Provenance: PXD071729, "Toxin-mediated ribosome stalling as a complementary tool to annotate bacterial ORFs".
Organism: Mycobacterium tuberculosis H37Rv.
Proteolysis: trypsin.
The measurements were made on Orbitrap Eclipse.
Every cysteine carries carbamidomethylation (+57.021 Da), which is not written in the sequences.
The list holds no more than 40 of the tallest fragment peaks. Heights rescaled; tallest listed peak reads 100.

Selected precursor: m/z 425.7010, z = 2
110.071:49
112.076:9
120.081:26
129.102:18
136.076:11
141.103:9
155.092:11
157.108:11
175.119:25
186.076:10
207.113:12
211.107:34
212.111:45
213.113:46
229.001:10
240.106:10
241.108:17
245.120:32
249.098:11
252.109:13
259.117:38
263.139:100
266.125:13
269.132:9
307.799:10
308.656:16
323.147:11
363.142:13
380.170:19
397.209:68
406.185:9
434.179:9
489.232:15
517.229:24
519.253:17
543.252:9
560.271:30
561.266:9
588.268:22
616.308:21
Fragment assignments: {"y2 +PF": 263.139, "b2 +HQ": 266.125, "b3 +G": 323.147, "b4 +G": 380.170, "b5 +H": 517.229, "b5++": 259.117, "b6 +A": 588.268, "b2-NH3": 249.098, "b4-NH3": 363.142, "a5": 489.232, "a6": 560.271, "int. GGH": 252.109, "imm H": 110.071, "imm F": 120.081}
Sequence: HQGGHAPF
Confidence: 95%
Modified residues: none
Elemental formula: C38H51N13O10
Monoisotopic mass: 849.3882 Da
Error: -0.9 ppm
Share of listed intensity explained: 44%
Backbone bonds with an ion: 5 of 7
Protein: F420-dependent glucose-6-phosphate dehydrogenase (fgd1, P9WNE1)
Observed mass: 849.387 Da
Order not shown by the fragments: H1-Q2, P7-F8